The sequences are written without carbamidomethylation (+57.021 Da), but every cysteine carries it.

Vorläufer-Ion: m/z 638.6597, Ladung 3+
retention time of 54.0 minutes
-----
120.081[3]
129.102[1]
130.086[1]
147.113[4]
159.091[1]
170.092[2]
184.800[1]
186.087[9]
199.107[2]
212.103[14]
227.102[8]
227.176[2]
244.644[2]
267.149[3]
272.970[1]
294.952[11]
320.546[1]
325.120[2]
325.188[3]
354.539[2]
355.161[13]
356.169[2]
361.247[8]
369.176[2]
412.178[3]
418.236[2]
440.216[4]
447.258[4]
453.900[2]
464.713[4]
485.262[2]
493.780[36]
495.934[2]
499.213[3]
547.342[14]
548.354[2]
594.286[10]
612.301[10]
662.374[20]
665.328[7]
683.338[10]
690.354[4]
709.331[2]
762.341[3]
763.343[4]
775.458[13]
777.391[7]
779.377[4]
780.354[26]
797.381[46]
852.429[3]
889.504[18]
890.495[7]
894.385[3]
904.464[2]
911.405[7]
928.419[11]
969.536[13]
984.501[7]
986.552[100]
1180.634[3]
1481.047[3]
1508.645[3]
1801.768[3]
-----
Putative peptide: PEQGSLANMPNLDSVTLK, probability 0.99
Chemical formula: C81H136N22O29S
Explained intensity: 80%
Bonds covered: 14 of 17
Protein's organism: Homo sapiens
Observed mass: 1912.957 Da
Assigned peaks:
-----
120.081[3] = ?
129.102[1] = y1-H2O
130.086[1] = y1-NH3
147.113[4] = y1
159.091[1] = ?
170.092[2] = ?
184.800[1] = ?
186.087[9] = int(QG)
199.107[2] = a2
212.103[14] = int(PN)
227.102[8] = b2
227.176[2] = ?
244.644[2] = ?
267.149[3] = ?
272.970[1] = ?
294.952[11] = ?
320.546[1] = ?
325.120[2] = ?
325.188[3] = int(PNL)
354.539[2] = ?
355.161[13] = b3
356.169[2] = ?
361.247[8] = y3
369.176[2] = ?
412.178[3] = b4
418.236[2] = ?
440.216[4] = int(PNLD)
447.258[4] = ?
453.900[2] = ?
464.713[4] = ?
485.262[2] = y9-NH3++
493.780[36] = y9++
495.934[2] = ?
499.213[3] = b5
547.342[14] = y5
548.354[2] = ?
594.286[10] = b6-H2O
612.301[10] = b6
662.374[20] = y6
665.328[7] = b7-H2O
683.338[10] = b7
690.354[4] = ?
709.331[2] = ?
762.341[3] = ?
763.343[4] = ?
775.458[13] = y7
777.391[7] = ?
779.377[4] = b8-H2O
780.354[26] = b8-NH3
797.381[46] = b8
852.429[3] = ?
889.504[18] = y8
890.495[7] = ?
894.385[3] = ?
904.464[2] = ?
911.405[7] = b9-NH3
928.419[11] = b9
969.536[13] = y9-NH3
984.501[7] = ?
986.552[100] = y9
1180.634[3] = ?
1481.047[3] = ?
1508.645[3] = ?
1801.768[3] = ?
-----

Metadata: The sample under study is from Homo sapiens. The digesting enzyme was trypsin. How were the ions fragmented? By HCD.